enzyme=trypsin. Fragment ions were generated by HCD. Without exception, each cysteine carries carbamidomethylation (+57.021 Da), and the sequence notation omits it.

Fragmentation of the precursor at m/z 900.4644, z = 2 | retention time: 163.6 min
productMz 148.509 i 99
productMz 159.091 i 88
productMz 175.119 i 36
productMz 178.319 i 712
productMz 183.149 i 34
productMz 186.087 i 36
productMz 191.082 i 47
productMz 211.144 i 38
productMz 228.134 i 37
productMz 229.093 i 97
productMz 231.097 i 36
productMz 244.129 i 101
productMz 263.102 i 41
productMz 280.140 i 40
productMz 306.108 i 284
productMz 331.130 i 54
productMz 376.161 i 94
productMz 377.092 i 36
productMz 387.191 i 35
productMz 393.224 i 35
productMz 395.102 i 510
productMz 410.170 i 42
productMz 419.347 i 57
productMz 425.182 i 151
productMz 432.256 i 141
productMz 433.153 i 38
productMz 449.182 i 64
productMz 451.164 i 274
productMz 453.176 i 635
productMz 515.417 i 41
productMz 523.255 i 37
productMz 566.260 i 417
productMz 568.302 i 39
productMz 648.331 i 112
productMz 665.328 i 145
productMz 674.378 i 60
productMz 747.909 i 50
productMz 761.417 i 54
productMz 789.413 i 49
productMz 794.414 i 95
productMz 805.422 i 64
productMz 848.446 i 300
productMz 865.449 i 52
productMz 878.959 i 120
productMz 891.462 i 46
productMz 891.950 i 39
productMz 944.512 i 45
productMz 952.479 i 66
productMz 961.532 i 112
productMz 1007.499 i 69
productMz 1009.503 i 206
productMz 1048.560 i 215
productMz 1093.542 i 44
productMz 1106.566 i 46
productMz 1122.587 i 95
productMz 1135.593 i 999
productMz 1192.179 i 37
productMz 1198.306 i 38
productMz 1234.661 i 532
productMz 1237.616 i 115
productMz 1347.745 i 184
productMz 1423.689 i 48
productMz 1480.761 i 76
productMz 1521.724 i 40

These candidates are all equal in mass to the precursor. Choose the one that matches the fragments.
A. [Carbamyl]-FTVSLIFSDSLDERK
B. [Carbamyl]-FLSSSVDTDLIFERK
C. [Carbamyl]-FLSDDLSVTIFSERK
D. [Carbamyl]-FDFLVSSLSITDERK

Answer: D ([Carbamyl]-FDFLVSSLSITDERK). Matched fragment ions of the b and y series: 3 for A, 3 for B, 3 for C and 19 for D.

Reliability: 90%
Peak labels: y10 1135.593 | b3 453.176 | y11 1234.661 | b4 566.260 | y7 848.446 | b2 306.108 | y9 1048.560 | y12 1347.745 | a3 425.182 | b5 665.328 | y3 432.256 | y8 961.532 | y5 648.331 | b8 952.479 | y14 2+ 805.422 | y12 2+ 674.378 | y6 761.417 | y13 2+ 747.909 | b1 191.082 | precursor-H2O 2+ 891.462 | y8-NH3 944.512 | DF internal 263.102 | y10 2+ 568.302 | precursor-NH3 2+ 891.950